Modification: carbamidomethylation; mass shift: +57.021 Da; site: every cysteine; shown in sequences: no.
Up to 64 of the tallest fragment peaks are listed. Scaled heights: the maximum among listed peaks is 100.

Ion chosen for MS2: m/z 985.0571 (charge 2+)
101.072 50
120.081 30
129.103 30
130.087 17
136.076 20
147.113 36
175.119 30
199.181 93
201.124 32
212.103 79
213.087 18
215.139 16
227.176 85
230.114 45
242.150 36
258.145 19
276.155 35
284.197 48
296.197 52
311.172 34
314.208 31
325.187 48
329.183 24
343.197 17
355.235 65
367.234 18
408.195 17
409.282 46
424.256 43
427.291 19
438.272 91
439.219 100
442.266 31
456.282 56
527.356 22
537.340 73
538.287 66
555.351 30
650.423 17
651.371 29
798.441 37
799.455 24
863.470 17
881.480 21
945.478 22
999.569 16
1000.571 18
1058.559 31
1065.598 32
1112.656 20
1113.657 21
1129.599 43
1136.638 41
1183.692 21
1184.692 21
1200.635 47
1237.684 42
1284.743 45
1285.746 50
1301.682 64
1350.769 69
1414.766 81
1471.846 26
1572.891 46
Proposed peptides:
1. LLQTVLTAALM(ox)FLVYEK: confident
Mods: oxidation on M11
Precursor error: -0.5 ppm
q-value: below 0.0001
Source protein: Peroxisomal membrane protein PMP34 (SLC25A17, O43808)
Location: 274-290
Taxon: Homo sapiens
Residues whose order the peaks leave open: none
Identified fragments: 147.113 -> y1; 276.155 -> y2; 439.219 -> y3; 538.287 -> y4; 651.371 -> y5; 798.441 -> y6; 945.478 -> y7; 1058.559 -> y8; 1129.599 -> y9; 1200.635 -> y10; 1301.682 -> y11; 1414.766 -> y12; 227.176 -> b2; 355.235 -> b3; 456.282 -> b4; 555.351 -> b5; 129.103 -> y1-H2O; 130.087 -> y1-NH3; 258.145 -> y2-H2O; 881.480 -> y7-CH4SO; 1065.598 -> y9-CH4SO; 1136.638 -> y10-CH4SO; 1237.684 -> y11-CH4SO; 1350.769 -> y12-CH4SO; 438.272 -> b4-H2O; 537.340 -> b5-H2O; 650.423 -> b6-H2O; 199.181 -> a2; 527.356 -> a5; 201.124 -> internal TV; 212.103 -> internal QT-H2O; 215.139 -> internal LT; 230.114 -> internal QT; 242.150 -> internal LQ; 296.197 -> internal TVL-H2O; 311.172 -> internal QTV-H2O; 314.208 -> internal TVL; 325.187 -> internal LQT-H2O; 329.183 -> internal QTV; 343.197 -> internal LQT; 408.195 -> internal LM(ox)F; 442.266 -> internal LQTV; 101.072 -> imm(Q); 120.081 -> imm(F); 136.076 -> imm(Y)

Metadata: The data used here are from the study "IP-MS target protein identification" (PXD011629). Conditions of this sample: material: SDS-PAGE gel band of immunoprecipitate; treatment: immunoprecipitation with monoclonal antibody; extract: antibody pull-down, in-gel digest. The sample was digested using trypsin. These are HCD spectra.